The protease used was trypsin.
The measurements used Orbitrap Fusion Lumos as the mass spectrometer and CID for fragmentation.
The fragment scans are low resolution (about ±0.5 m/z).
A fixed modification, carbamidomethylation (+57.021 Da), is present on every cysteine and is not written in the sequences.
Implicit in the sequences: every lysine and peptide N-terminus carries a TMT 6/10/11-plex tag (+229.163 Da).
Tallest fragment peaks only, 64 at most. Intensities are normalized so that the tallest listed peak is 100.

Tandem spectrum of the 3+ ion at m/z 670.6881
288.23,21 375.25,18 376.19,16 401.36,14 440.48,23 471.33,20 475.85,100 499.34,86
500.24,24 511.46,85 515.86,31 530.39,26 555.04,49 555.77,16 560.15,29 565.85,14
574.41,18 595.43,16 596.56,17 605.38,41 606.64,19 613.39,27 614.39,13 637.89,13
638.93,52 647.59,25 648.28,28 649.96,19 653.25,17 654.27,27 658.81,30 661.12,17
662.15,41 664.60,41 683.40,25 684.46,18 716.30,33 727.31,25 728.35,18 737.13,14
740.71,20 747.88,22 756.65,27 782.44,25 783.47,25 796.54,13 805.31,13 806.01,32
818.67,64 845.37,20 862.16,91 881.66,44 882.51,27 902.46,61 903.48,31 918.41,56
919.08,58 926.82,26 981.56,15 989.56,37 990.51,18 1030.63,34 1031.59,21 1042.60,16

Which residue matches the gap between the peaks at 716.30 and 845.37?
A gap of 129.07 fits glutamate (E), residue mass 129.04.

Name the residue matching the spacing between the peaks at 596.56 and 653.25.
The peaks are 56.69 apart, matching glycine (G) with residue mass 57.02.

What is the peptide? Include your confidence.
TPAPGPEAASGEWELLR, probability 99%

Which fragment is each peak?
b8++ (475.85), b15++ (862.16), b3 (499.34), b9++ (511.46), y7 (902.46), b16++ (918.41), b12-H2O++ (638.93), b10++ (555.04), y8 (989.56), y5 (716.30), y7 M+1 (903.48), y14++ (756.65), y4 (530.39), b3 M+1 (500.24), y2 (288.23), y6 (845.37), a3 (471.33), y8 M+1 (990.51), b11-H2O++ (574.41), b5 (653.25), b4 (596.56), y3 (401.36), b14++ (805.31), b14-H2O++ (796.54)